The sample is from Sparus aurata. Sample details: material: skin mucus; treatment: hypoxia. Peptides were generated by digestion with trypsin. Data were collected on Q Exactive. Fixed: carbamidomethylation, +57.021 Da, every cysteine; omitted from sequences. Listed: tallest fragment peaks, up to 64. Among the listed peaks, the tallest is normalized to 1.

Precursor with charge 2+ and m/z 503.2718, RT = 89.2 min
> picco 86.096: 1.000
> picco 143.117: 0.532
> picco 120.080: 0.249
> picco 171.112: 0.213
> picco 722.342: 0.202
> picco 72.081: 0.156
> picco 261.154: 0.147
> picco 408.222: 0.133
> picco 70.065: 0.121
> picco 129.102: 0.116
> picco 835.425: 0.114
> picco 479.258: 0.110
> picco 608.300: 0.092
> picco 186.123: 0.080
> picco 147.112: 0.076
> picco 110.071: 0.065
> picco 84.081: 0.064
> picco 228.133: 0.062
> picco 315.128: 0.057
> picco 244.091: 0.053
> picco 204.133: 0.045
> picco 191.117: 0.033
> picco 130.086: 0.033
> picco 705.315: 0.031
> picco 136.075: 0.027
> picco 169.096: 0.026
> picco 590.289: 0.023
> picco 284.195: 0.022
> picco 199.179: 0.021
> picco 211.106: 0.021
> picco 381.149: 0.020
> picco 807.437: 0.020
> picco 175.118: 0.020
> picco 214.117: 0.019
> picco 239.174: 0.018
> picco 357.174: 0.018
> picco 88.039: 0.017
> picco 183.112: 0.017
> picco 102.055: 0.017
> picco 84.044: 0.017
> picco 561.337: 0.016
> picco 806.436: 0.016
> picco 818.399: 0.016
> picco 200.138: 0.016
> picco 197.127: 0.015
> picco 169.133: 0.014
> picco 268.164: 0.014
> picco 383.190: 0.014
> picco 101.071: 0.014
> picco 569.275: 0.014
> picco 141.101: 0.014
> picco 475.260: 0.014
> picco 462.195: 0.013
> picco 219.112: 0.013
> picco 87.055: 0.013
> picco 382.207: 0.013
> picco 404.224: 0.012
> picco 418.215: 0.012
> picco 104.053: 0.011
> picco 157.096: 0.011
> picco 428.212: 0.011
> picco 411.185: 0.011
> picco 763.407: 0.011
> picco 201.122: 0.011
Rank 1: GLLNEAFGGK
Estimated probability: 0.99
Other candidates: none found
Modified residues: none
Calculated mass: 1004.5291 Da
Mass error: -0.0 ppm
Share of listed intensity explained: 82%
Bond coverage: 8 of 9
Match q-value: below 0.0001
Protein match: Glycine N-methyltransferase (GNMT, A0A671WPK4)
Species: Sparus aurata
Observed mass: 1004.529 Da
Matched peaks:
84.04: Imm-E-H2O
84.08: Imm-K-NH3
86.10: Imm-L/I
87.06: Imm-N
102.06: Imm-E
120.08: Imm-F
129.10: y1-H2O+
130.09: y1-NH3+
143.12: a2+
147.11: y1+
171.11: b2+
186.12: y2-H2O+
191.12: int. AF-CO
200.14: int. LN-CO
204.13: y2+
219.11: int. AF
228.13: int. LN
244.09: int. NE
261.15: y3+
284.20: b3+
315.13: int. NEA
357.17: int. LNE
408.22: y4+
418.22: y8++
428.21: int. LNEA
462.20: int. NEAF
479.26: y5+
590.29: y6-H2O+
608.30: y6+
705.32: y7-NH3+
722.34: y7+
818.40: y8-NH3+
835.43: y8+